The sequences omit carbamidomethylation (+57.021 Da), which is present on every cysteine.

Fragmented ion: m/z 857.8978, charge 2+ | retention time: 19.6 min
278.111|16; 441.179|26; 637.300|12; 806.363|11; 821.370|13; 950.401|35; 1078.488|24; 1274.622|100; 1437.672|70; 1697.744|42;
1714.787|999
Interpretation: NYYPVKEAENSNMR
Confidence: very likely, 90%
Monoisotopic mass: 1713.7781 Da
Error: +1.7 ppm
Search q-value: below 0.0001
Protein's organism: Flavobacterium johnsoniae
Interpreted peaks: 278.111 -> b2, 441.179 -> b3, 637.300 -> b5, 821.370 -> y7, 950.401 -> y8, 1078.488 -> y9, 1274.622 -> y11, 1437.672 -> y12, 1714.787 -> precursor

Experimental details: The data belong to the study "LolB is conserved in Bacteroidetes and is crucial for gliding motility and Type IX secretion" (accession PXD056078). Organism of origin: Flavobacterium johnsoniae. Membranes pelleted by ultracentrifugation, inner membrane solubilized with N-lauroylsarcosine; FASP trypsin digestion; nanoElute2 60 min gradient, C18 25 cm column; timsTOF Pro PASEF; PEAKS label-free quantification. Protease for the digest: trypsin. Acquired on timsTOF Pro.